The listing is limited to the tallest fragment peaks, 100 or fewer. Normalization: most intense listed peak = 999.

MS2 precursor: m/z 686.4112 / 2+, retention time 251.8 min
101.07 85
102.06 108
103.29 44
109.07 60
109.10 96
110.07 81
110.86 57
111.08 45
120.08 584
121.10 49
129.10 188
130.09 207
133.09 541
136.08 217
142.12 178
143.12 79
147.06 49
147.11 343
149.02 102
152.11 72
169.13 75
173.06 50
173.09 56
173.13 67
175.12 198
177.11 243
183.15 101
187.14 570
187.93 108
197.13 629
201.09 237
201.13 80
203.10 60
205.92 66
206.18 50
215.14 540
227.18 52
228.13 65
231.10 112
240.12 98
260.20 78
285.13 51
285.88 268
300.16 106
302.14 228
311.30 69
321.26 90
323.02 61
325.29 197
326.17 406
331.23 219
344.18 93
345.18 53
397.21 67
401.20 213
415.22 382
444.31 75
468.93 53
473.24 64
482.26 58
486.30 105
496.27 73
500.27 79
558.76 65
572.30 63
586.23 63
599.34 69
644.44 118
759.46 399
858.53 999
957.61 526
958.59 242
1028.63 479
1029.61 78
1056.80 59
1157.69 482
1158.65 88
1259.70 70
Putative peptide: LTEAVVDSILAIK (99%)
Mods: none; Elemental formula: C62H110N14O20; Calculated mass: 1370.8021 Da; Error: +4.2 ppm; Explained intensity: 61%; Backbone bonds with an ion: 10 of 12; Protein match: T-complex protein 1 subunit zeta (CCT6A, P40227); Location: 168-180; Observed mass: 1370.808 Da
Fragment matches:
y1 147.11
y2 260.20
y3 331.23
y4 444.31
y6 644.44
y7 759.46
y8 858.53
y9 957.61
y10 1028.63
y11 1157.69
b2 215.14
b3 344.18
b4 415.22
y1-H2O 129.10
y1-NH3 130.09
b2-H2O 197.13
b3-H2O 326.17
b4-H2O 397.21
b5-H2O 496.27
a2 187.14
EA-CO internal 173.09
SI-CO internal 173.13
EA internal 201.09
SI internal 201.13
TE-CO internal 203.10
IL internal 227.18
TE internal 231.10
EAV internal 300.16
TEA internal 302.14
TEAV internal 401.20
E immonium 102.06

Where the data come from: Species of origin: Homo sapiens. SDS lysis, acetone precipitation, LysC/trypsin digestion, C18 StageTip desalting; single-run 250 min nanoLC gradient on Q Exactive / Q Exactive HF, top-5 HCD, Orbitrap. The experiment used HCD for fragmentation.